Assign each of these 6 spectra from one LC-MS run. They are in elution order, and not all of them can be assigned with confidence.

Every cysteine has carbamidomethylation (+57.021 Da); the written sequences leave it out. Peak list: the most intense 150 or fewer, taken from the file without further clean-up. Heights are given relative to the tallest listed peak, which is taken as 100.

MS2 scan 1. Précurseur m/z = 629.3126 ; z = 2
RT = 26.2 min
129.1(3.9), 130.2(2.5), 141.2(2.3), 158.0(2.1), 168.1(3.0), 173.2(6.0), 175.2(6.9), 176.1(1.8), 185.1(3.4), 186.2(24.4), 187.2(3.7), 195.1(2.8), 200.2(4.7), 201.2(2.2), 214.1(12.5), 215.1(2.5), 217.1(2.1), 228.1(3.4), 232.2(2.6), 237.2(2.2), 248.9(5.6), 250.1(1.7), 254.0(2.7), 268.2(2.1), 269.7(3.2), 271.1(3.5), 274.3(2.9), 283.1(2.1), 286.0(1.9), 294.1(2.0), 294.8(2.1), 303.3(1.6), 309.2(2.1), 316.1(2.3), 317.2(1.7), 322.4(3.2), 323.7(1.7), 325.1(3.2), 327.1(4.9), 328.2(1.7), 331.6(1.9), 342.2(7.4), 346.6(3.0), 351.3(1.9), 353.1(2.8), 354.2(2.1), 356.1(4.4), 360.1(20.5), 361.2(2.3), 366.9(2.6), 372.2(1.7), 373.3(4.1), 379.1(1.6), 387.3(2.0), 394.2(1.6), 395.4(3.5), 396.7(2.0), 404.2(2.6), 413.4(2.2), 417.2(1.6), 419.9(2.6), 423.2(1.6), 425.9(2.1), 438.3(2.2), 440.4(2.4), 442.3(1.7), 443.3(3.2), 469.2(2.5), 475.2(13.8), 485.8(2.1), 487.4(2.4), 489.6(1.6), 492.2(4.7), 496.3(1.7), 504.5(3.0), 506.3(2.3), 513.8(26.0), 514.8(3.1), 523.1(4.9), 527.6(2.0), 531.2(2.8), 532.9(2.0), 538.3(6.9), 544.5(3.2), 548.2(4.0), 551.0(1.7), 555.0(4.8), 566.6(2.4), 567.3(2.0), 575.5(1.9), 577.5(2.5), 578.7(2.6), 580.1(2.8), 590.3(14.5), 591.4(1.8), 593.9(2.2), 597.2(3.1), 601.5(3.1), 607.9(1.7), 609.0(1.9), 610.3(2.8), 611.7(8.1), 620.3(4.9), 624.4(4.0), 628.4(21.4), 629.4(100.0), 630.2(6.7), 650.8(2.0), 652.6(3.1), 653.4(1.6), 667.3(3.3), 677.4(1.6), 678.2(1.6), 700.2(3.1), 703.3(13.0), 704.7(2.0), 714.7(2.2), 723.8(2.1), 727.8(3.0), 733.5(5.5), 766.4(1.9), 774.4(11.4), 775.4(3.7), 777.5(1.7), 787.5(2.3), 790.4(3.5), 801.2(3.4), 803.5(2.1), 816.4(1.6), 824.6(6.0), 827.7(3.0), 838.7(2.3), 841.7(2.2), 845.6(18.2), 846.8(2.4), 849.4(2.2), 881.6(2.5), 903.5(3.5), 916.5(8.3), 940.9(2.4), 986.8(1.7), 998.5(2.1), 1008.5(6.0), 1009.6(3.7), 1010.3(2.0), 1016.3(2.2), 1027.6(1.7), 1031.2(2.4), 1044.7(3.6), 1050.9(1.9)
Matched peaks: 186.2 [a2]; 360.1 [y3]; 845.6 [y8]; 590.3 [y5]; 475.2 [y4]; 703.3 [y6]; 214.1 [b2]; 774.4 [y7]; 916.5 [y9]; 342.2 [b3]; 538.3 [b6-NH3]; 175.2 [y1]; 1008.5 [b10-H2O]; 620.3 [prec-H2O²⁺]; 1009.6 [b10-H2O 13C]; 775.4 [y7 13C]; 1044.7 [y10]; 325.1 [b3-NH3]; 232.2 [y2]; 846.8 [y8 13C]; 361.2 [y3 13C]; 413.4 [b4]; 766.4 [b8-NH3]; 591.4 [y5 13C]; 1027.6 [y10-NH3]; 423.2 [y8²⁺]
Candidate: NVQAAALDN(deam)QGR
Estimated confidence: 75%
Competing matches: NVQAAALDNQ(deam)GR - 20%

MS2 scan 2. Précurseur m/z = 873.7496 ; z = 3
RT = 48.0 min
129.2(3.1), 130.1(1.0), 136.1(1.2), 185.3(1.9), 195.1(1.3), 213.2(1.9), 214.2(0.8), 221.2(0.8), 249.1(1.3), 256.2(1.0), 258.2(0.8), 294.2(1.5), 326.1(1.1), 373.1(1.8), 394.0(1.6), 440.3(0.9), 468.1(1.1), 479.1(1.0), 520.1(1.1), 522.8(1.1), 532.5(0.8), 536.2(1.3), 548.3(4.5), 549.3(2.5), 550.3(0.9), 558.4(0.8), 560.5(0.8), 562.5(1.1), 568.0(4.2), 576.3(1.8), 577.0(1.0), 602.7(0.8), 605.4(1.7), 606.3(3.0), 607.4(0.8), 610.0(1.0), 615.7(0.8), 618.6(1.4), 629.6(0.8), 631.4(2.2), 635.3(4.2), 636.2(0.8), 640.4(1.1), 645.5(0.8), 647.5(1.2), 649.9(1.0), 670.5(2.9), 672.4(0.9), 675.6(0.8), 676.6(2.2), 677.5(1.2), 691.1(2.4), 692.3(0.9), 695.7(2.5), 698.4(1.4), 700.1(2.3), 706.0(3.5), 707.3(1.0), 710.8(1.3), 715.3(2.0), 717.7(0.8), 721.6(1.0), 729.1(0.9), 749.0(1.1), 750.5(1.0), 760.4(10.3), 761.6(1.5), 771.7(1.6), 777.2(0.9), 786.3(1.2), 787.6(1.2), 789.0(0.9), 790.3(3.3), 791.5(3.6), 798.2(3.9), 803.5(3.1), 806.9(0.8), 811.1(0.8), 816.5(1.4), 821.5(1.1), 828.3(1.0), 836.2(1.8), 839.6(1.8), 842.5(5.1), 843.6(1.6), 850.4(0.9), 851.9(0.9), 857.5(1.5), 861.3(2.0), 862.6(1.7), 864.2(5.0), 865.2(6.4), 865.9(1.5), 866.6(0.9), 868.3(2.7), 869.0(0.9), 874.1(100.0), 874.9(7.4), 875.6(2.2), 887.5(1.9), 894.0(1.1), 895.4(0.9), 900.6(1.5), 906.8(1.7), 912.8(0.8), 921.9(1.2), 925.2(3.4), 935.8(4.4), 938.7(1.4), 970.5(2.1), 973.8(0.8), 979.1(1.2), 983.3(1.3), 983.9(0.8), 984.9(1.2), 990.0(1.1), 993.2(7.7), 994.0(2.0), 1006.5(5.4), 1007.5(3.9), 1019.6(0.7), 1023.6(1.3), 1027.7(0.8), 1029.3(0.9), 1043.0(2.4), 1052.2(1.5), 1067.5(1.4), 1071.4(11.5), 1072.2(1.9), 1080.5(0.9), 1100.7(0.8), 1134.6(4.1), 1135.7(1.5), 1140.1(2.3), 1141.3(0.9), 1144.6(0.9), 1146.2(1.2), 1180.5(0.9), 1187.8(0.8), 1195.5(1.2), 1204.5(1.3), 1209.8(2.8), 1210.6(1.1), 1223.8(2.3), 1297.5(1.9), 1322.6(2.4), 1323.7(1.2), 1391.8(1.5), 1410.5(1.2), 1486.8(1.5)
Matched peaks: 1071.4 [y19²⁺]; 760.4 [y20³⁺]; 993.2 [y17²⁺]; 1006.5 [y8]; 842.5 [y14²⁺]; 548.3 [y4]; 935.8 [y16²⁺]; 635.3 [b6]; 1134.6 [y9]; 1007.5 [y8 13C]; 706.0 [y11²⁺]; 790.3 [y6]; 1322.6 [b13]; 676.6 [y5]; 213.2 [b2]; 185.3 [a2]; 1297.5 [y10]; 605.4 [b12²⁺]; 1135.7 [y9 13C]; 195.1 [b2-H2O]; 1204.5 [y21²⁺]; 536.2 [b5]; 677.5 [y5 13C]; 136.1 [immonium Y]; 1323.7 [b13 13C]; 821.5 [b8]; 750.5 [b7]; 636.2 [b6 13C]; 1027.7 [b19-H2O²⁺]; 1019.6 [b10-H2O]
Candidate: LVEHGVN(deam)ADTGDLYKSENQPFER
Estimated confidence: 65%

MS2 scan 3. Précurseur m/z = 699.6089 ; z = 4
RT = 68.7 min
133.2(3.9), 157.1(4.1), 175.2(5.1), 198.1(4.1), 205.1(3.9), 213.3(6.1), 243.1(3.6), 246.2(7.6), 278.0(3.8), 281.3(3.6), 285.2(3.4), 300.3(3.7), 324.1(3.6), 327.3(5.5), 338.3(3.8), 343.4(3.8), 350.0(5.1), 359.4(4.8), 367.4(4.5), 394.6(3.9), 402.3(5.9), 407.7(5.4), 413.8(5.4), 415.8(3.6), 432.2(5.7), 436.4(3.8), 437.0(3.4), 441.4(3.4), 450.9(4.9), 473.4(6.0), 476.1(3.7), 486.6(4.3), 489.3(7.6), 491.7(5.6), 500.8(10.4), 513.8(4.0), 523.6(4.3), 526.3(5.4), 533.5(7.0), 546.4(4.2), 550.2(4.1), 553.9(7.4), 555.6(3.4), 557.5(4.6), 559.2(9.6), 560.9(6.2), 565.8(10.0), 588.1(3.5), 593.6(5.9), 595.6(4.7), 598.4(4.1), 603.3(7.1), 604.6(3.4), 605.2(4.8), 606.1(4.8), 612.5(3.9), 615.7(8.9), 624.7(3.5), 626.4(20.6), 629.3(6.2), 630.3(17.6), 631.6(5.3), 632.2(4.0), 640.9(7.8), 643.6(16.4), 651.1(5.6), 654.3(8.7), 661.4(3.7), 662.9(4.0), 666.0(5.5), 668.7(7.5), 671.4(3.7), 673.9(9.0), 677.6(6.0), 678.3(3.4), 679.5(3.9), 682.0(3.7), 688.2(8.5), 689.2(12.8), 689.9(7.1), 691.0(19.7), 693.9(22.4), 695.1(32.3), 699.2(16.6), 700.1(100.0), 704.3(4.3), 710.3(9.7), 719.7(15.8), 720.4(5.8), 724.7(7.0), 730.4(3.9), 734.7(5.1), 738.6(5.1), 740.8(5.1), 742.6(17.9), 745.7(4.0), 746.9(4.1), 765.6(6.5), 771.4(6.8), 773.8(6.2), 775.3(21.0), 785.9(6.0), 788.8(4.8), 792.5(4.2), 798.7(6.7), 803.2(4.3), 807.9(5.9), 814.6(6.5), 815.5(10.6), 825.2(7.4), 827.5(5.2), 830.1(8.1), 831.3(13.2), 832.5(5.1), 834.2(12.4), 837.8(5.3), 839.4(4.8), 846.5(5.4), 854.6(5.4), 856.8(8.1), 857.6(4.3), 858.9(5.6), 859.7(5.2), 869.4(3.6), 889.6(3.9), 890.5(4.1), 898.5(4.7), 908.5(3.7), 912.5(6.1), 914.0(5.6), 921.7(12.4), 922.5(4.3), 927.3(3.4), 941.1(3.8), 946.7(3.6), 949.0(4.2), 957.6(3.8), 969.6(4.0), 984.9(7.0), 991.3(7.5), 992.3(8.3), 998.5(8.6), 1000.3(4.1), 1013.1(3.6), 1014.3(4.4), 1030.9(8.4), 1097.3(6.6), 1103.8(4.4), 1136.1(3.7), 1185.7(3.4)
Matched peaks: 695.1 [prec-H2O⁴⁺]; 626.4 [y11²⁺]; 719.7 [y12²⁺]; 834.2 [y14²⁺]; 815.5 [y7]; 500.8 [b9²⁺]; 565.8 [b10²⁺]; 615.7 [b11²⁺ or b16³⁺]; 246.2 [y2]; 489.3 [b4]; 603.3 [y5]; 814.6 [b7]; 175.2 [y1]; 898.5 [y15²⁺]; 205.1 [b2]
Candidate: FGKRPLN(deam)GEETQWGLEHLVLDEAR
Estimated confidence: 95%
Error: +0.9 ppm; Share of listed intensity explained: 15%; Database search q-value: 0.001; Order not shown by the fragments: F1-G2, K3-R4, P5-N7, G8-E9, T11-Q12, G14-H17, L18-V19, L20-E22

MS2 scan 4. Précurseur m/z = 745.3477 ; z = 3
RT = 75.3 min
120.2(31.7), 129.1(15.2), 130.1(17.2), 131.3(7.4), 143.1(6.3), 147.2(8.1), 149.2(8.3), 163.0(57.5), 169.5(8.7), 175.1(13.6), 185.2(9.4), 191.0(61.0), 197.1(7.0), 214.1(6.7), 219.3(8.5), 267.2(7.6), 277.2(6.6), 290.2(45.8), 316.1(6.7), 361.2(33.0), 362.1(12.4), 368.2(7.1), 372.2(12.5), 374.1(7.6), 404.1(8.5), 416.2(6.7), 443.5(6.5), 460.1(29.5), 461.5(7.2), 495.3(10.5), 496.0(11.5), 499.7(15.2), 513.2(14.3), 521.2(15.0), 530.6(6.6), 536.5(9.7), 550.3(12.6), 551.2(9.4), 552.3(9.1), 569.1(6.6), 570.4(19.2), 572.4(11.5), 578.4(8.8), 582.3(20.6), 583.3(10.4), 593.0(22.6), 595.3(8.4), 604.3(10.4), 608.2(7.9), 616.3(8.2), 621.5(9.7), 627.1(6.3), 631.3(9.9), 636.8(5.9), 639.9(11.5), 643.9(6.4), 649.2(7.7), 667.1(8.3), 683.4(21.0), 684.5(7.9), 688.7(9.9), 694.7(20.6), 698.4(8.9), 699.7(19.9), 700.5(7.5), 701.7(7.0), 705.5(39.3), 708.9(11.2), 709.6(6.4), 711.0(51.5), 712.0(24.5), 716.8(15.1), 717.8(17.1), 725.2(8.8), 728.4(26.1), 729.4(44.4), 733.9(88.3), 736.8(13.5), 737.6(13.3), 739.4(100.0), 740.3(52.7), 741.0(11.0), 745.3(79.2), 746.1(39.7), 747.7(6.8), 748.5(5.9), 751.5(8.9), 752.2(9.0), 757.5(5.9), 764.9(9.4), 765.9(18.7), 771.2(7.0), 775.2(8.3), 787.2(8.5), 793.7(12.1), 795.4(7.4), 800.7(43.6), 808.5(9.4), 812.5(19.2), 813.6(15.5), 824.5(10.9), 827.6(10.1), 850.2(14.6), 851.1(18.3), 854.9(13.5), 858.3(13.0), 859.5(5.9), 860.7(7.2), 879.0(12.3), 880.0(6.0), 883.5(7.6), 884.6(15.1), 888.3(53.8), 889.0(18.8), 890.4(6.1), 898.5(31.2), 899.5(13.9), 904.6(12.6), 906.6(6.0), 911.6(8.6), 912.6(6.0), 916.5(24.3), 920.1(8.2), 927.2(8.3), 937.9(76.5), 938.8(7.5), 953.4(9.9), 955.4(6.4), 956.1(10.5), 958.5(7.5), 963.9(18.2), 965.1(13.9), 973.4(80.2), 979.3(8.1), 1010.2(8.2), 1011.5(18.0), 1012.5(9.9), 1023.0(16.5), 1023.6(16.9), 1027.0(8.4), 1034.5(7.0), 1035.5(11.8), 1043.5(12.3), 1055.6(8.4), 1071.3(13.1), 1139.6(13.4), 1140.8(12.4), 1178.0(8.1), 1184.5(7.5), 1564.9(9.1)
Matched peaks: 739.4 [prec-H2O³⁺]; 973.4 [y18²⁺]; 937.9 [y17²⁺]; 191.0 [b1]; 163.0 [a1]; 888.3 [y16²⁺]; 290.2 [b2]; 361.2 [b3]; 120.2 [immonium F]; 683.4 [y7]; 582.3 [y6]; 812.5 [y8]; 570.4 [y11²⁺]; 765.9 [y14²⁺]; 1011.5 [y10]; 1023.0 [y19²⁺]; 129.1 [y1-H2O]; 1139.6 [y11]; 1035.5 [b19-H2O²⁺]; 495.3 [y5]; 583.3 [y6 13C]; 1012.5 [y10 13C]; 147.2 [y1]; 684.5 [y7 13C]; 883.5 [y9]; 795.4 [y8-NH3]; 643.9 [y12²⁺]
Candidate: (carb)-FVAVEDDEFKQAETSGGYAK
Estimated confidence: 90%
Error: +1.7 ppm; Share of listed intensity explained: 32%; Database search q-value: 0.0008; Order not shown by the fragments: E5-D6, D7-E8, G16-A19

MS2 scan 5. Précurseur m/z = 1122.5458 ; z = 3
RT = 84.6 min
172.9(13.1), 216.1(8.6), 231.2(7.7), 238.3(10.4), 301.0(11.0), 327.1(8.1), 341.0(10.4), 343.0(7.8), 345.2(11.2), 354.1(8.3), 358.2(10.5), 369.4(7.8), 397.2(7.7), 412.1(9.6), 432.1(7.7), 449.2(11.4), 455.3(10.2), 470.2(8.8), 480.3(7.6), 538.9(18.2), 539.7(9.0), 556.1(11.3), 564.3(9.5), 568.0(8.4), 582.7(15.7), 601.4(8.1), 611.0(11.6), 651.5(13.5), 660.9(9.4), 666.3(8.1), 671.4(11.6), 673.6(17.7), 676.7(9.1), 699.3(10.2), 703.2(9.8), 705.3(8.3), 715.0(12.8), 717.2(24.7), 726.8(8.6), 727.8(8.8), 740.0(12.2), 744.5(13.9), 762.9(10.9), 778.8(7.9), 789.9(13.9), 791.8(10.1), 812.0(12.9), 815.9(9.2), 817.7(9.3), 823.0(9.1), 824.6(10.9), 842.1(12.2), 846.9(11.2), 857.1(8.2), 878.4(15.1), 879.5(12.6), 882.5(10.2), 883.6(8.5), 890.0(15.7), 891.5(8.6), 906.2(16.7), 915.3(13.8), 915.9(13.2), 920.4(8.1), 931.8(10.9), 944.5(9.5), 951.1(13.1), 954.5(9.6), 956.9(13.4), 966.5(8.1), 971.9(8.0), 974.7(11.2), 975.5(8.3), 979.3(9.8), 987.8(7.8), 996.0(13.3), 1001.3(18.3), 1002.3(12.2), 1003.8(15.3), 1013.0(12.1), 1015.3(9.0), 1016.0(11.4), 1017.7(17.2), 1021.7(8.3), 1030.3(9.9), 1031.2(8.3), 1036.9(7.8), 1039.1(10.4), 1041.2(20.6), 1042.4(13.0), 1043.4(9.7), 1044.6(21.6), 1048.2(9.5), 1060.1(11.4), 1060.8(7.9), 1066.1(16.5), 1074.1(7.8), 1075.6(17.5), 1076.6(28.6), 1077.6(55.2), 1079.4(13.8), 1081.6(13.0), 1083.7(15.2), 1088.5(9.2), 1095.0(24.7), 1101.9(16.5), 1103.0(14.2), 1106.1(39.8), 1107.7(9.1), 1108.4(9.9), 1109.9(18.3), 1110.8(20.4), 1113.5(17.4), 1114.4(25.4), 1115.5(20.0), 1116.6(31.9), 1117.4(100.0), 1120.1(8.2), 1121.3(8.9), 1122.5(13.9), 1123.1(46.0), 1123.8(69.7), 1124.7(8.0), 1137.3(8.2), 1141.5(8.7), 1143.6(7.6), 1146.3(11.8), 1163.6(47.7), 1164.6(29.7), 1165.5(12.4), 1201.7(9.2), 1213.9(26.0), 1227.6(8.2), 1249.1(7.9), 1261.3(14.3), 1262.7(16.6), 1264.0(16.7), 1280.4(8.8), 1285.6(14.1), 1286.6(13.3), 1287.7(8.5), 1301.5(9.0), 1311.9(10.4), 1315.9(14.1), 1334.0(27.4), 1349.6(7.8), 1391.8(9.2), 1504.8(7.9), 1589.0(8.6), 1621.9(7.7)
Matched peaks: 1163.6 [y11]; 1116.6 [prec-H2O³⁺]; 1164.6 [y11 13C]; 1076.6 [y10]; 1262.7 [y12]; 931.8 [b16²⁺]; 358.2 [b3]; 944.5 [b8]; 480.3 [y4]
Candidate: (carb)-EGQDLDKDKLTMTLETNGAVSPEDALAYAAR
Estimated confidence: 30%

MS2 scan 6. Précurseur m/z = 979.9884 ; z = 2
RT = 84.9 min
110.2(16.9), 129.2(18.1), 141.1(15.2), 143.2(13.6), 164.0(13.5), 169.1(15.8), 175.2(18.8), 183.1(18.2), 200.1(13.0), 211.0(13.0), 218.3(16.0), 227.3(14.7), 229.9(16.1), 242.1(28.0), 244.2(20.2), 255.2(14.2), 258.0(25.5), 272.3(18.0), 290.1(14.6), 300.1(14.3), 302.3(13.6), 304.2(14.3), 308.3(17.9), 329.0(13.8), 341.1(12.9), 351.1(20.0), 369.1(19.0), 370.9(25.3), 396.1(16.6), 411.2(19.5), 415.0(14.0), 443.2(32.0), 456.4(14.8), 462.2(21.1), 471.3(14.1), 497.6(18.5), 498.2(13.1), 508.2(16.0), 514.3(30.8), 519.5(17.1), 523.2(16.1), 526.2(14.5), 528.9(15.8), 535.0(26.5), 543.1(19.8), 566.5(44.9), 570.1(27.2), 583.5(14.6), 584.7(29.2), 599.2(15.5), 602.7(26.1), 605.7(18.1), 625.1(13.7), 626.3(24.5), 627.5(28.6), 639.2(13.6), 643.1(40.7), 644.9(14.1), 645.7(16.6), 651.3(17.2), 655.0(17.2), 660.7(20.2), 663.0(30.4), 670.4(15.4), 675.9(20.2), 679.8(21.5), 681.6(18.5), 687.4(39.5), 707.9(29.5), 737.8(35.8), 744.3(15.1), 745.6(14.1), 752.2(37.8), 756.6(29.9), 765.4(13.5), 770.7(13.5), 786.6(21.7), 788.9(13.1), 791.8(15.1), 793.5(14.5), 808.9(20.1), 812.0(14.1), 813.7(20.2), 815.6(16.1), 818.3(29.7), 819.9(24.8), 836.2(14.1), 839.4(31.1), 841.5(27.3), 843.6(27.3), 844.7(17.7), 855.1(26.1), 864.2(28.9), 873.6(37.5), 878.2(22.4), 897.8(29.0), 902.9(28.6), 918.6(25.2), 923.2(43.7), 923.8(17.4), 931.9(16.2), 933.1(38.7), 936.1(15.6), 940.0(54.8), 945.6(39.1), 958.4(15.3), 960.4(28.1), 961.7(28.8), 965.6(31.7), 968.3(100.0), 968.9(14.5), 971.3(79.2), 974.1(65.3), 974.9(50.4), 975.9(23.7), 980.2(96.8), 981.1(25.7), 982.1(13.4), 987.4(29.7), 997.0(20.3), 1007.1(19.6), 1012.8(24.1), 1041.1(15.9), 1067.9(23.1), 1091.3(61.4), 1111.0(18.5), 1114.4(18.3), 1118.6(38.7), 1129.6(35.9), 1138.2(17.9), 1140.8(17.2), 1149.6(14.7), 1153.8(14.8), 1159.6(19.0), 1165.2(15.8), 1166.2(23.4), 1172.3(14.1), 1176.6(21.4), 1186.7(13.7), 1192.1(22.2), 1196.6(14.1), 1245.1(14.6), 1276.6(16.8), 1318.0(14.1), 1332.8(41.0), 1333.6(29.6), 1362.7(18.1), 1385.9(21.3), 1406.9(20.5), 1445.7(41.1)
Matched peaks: 971.3 [prec-H2O²⁺]; 1445.7 [y14]; 1332.8 [y13]; 1118.6 [y11]; 873.6 [y8]; 514.3 [b4]; 627.5 [b5]; 960.4 [y9]; 841.5 [b7]; 351.1 [b3]; 175.2 [y1]; 110.2 [immonium H]; 304.2 [y2]
Candidate: (carb)-GIHYIDVGTSGGVWGLER
Estimated confidence: 25%

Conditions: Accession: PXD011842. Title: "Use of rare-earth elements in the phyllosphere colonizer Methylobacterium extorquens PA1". Taxon: Methylorubrum extorquens PA1. The sample: strain: PA1; material: bacterial cells; setting: in planta (Arabidopsis thaliana phyllosphere). The digestion used trypsin. Acquisition: HCD on Orbitrap Fusion. Fragment tolerance: 0.5 m/z.